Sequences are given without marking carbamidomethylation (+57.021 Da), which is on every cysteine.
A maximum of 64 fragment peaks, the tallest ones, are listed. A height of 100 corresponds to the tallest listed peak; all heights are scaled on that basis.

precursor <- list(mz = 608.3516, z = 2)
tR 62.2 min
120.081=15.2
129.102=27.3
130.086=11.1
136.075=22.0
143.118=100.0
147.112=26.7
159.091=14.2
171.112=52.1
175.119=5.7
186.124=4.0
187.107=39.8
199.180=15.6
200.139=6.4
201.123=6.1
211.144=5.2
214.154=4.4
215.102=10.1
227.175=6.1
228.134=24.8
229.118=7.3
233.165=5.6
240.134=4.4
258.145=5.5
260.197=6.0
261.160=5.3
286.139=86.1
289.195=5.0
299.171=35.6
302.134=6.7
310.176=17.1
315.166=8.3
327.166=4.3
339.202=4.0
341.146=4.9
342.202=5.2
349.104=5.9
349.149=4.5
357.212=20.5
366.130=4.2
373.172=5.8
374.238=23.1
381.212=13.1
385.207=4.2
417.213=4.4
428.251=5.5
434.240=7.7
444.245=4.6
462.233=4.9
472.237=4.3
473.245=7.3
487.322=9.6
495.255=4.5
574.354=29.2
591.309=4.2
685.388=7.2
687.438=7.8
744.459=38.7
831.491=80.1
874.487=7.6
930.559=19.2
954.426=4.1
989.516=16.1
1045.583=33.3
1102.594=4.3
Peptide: GIDVSGISLNLK
Est. probability: 0.99
Modified residues: none
Molecular formula: C53H94N14O18
Theoretical neutral mass: 1214.6871 Da
Mass error: +1.3 ppm
Explained intensity: 71%
Cleavages seen: 10 of 11
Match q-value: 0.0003
Protein: Dihydrolipoyl dehydrogenase (LOC116287806, A0A6P8H1U8)
Location: 112-123
Neutral mass: 1214.689 Da
What each peak is: y1+ +K = 147.112, y2+ +L = 260.197, y3+ +N = 374.238, y4+ +L = 487.322, y5+ +S = 574.354, y6+ +I = 687.438, y7+ +G = 744.459, y8+ +S = 831.491, y9+ +V = 930.559, y10+ +D = 1045.583, b2+ +GI = 171.112, b3+ +D = 286.139, b4+ +V = 385.207, b5+ +S = 472.237, y1-H2O+ = 129.102, y1-NH3+ = 130.086, y3-NH3+ = 357.212, a2+ = 143.118, a3+ = 258.145, a5+ = 444.245, internal-VS = 187.107, internal-LN-CO = 200.139, internal-IS = 201.123, internal-DV = 215.102, internal-LN = 228.134, internal-ID = 229.118, internal-DVS = 302.134, internal-SLN = 315.166, internal-ISLN = 428.251

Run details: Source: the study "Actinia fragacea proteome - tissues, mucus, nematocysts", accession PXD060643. The sample derives from Actinia fragacea. Recorded for this sample: material: nematocysts; extract: SDT buffer protein extract, trypsin digest. Proteolysis: trypsin. For these measurements the instrument was Q Exactive HF.